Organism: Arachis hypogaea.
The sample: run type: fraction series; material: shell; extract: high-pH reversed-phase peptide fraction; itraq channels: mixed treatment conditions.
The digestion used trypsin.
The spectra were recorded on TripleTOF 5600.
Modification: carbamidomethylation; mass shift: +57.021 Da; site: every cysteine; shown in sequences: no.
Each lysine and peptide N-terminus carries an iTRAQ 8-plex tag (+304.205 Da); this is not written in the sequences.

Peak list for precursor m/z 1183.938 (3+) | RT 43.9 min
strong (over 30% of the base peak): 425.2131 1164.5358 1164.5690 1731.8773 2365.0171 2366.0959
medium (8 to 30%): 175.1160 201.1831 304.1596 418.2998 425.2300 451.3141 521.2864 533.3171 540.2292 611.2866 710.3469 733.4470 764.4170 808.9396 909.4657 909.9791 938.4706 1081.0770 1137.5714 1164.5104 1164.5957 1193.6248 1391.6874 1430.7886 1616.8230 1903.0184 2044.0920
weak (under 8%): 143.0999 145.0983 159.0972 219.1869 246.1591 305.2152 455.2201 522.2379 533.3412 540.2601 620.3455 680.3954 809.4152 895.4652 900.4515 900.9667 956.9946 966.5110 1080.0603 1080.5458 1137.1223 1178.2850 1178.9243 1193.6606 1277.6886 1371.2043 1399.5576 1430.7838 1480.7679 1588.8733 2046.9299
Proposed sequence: TDSRPSIANLAGENSIIDNLPEEVVAN[+0.9840]SYR - 90%
Molecular formula: C144[13C]7H245N42[15N]O55 | Explained intensity: 38% | Bond coverage: 14 of 29 | Observed mass: 3548.792 Da | Residues whose order the peaks leave open: T1-D2, S3-R4, P5-A11, G12-E13, N14-S15, N19-L20, P21-E22, A26-N27, S28-Y29
Matched peaks: 175.12 [y1] | 425.21 [y3] | 521.29 [b2] | 522.24 [y4-18] | 611.29 [y5] | 710.35 [y6] | 764.42 [b4] | 808.94 [b13^2] | 809.42 [y7] | 900.45 [b15-18^2] | 900.97 [b15-17^2] | 909.47 [b15^2] | 938.47 [y8] | 956.99 [b16-18^2] | 1080.06 [b18^2] | 1164.57 [y10] | 1193.62 [b20^2] | 1371.20 [b23^2] | 1391.69 [y12] | 1430.79 [b11] | 1616.82 [b13] | 2044.09 [b17]